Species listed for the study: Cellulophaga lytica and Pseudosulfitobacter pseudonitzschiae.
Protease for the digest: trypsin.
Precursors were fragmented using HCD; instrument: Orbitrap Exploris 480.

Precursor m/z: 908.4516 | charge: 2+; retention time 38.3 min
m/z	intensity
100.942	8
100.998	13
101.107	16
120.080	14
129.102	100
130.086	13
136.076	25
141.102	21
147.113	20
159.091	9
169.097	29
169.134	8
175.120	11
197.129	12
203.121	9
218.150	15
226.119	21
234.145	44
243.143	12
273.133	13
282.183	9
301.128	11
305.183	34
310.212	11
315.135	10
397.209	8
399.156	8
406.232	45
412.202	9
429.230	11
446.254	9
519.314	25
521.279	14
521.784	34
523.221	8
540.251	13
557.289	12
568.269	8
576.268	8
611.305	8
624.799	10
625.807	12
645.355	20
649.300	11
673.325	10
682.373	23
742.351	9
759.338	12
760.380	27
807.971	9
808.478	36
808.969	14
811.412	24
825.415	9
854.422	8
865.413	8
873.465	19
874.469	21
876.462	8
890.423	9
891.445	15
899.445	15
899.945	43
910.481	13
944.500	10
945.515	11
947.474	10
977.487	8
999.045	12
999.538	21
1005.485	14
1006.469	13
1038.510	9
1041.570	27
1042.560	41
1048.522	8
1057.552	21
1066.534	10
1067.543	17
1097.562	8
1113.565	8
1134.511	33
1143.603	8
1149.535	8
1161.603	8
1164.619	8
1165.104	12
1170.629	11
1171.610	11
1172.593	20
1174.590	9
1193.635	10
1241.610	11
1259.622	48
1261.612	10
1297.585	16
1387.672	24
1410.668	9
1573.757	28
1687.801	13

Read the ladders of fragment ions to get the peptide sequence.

The precursor is at m/z 908.4516, its charge is 2+, and its neutral mass is 1814.889 Da.

With water plus a proton (19.018) as the starting point, the y ladder from the C-terminus reads:
y1 147.113: +128.095 = K
y2 234.145: +87.032 = S
y3 305.183: +71.038 = A
y4 406.232: +101.049 = T
y5 519.314: +113.082 = L/I
y6 682.373: +163.059 = Y
y7 811.412: +129.039 = E
y8 910.481: +99.069 = V
y9 1057.552: +147.071 = F
y10 1172.593: +115.041 = D
y11 1259.622: +87.029 = S
y12 1387.672: +128.050 = Q
y13 1573.757: +186.085 = W
y14 1687.801: +114.044 = N
Intact peptide (MH+) less the final y ion: 128.09 = K

b series, N-terminal residue first, counted from a proton (1.007):
b2 243.143: +242.136 = possibly E + L/I, or K + N
b3 429.230: +186.087 = W
b4 557.289: +128.059 = Q
b6 759.338: +202.049 = possibly D + S
b8 1005.485: +246.147 = possibly F + V
b9 1134.511: +129.026 = E
b10 1297.585: +163.074 = Y
b11 1410.668: +113.083 = L/I

The sequence assigned to this spectrum is KNWQSDFVEYLTASK, and its computed mass is 1814.884 Da. The mass differences alone cannot distinguish L from I.

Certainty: confident
Fragment assignments:
y1 147.11
y2 234.15
y3 305.18
y4 406.23
y5 519.31
y6 682.37
y7 811.41
y8 910.48
y9 1057.55
y10 1172.59
y11 1259.62
y12 1387.67
y13 1573.76
y14 1687.80
b2 243.14
b3 429.23
b4 557.29
b6 759.34
b8 1005.49
b9 1134.51
b10 1297.59
b10²⁺ 649.30
b11 1410.67
y1-H2O 129.10
y1-NH3 130.09
y7-H2O²⁺ 397.21
y11-H2O 1241.61
b2-NH3 226.12
b3-NH3 412.20
b4-NH3 540.25
a1 101.11
a8 977.49
parent-H2O²⁺ 899.45
parent-NH3²⁺ 899.95
internal NW-CO 273.13
internal NW 301.13
imm. F 120.08
imm. Y 136.08
imm. W 159.09